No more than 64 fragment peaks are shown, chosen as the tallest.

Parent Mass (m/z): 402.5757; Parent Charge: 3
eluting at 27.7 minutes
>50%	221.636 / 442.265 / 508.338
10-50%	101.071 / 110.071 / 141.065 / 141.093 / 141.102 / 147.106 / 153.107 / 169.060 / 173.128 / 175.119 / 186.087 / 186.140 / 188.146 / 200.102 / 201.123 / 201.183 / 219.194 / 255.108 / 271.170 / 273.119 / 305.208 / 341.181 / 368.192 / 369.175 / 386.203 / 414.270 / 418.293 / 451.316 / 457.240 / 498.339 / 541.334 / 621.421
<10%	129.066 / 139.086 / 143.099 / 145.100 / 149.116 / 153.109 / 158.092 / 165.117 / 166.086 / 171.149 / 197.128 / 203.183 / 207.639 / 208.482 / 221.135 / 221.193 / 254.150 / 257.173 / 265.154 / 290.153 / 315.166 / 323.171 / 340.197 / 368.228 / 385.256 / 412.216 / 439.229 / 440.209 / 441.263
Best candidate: ANSLAQLGK[iTRAQ8plex]
Probability: 99%
Lower-ranked matches: n/a
Mods: an iTRAQ 8-plex tag on K9 | Molecular formula: C45[13C]7H92N15[15N]O16 | Share of listed intensity explained: 27% | Backbone bonds with an ion: 7 of 8 | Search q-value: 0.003
Peak labels:
101.071 Q immonium
158.092 a2+
169.060 b2-NH3+
186.087 b2+
255.108 b3-H2O+
273.119 b3+
315.166 int NSL
368.192 b4-H2O+
369.175 b4-NH3+
386.203 b4+
439.229 b5-H2O+
440.209 b5-NH3+
451.316 y1+
457.240 b5+
508.338 y2+
621.421 y3+

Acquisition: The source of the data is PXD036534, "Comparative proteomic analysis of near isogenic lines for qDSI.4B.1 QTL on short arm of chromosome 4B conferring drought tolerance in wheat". The biological material was derived from Triticum aestivum. Sample details: strain: near-isogenic line pair qDSI.4B.1-8; material: flag leaf; time: 7 days after anthesis; fraction: 8. Digestion was done with trypsin. Which instrument? Q Exactive HF.